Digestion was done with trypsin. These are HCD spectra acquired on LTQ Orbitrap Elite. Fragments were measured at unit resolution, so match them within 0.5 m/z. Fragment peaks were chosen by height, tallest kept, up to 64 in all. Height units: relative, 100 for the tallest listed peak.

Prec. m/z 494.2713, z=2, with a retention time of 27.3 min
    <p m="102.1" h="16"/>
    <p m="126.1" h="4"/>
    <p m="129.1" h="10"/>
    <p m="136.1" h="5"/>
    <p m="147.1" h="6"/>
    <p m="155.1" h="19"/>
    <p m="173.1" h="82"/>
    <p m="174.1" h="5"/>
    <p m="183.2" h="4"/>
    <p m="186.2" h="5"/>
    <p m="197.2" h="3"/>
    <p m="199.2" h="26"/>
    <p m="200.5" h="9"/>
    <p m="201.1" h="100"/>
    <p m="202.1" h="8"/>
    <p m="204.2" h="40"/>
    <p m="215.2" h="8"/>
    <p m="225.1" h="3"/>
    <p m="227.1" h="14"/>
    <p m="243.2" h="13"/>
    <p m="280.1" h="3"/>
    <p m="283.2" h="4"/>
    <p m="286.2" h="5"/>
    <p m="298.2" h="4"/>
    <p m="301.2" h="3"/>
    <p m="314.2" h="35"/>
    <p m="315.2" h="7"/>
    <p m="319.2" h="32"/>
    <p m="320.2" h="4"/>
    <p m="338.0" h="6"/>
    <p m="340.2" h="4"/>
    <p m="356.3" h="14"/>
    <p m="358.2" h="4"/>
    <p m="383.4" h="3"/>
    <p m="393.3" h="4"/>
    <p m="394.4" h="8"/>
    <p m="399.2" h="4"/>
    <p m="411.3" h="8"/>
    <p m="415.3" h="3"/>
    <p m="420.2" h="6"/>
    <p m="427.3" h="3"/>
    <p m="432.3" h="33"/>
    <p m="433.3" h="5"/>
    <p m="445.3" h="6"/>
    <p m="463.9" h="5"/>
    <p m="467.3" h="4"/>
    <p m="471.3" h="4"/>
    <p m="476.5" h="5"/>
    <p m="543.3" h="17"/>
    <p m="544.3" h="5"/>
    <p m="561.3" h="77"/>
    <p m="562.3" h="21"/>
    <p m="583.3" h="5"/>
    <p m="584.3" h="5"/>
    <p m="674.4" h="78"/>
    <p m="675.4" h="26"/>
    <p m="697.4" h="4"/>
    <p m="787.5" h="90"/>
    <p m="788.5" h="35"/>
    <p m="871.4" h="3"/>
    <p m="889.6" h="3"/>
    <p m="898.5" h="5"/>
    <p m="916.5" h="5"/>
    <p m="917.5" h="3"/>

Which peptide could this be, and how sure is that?
AELIEIDGK (confidence 0.99)

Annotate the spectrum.
b2 = 201.1, y7 = 787.5, a2 = 173.1, y6 = 674.4, y5 = 561.3, y2 = 204.2, y7 13C = 788.5, b3 = 314.2, y4 = 432.3, y3 = 319.2, y6 13C = 675.4, y5 13C = 562.3, y5-H2O = 543.3, y1-H2O = 129.1, y7++ = 394.4, y1 = 147.1, y8-H2O = 898.5, y4 13C = 433.3, y8 = 916.5, y2-H2O = 186.2, a3 = 286.2, a4 = 399.2, b2-H2O = 183.2, y8 13C = 917.5, y4-NH3 = 415.3, b4 = 427.3, y3-H2O = 301.2

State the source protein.
Fluoroacetyl-CoA-specific thioesterase-like domain-containing protein (Ccel_0086, B8I4C0, Ruminiclostridium cellulolyticum), residues 82 to 90.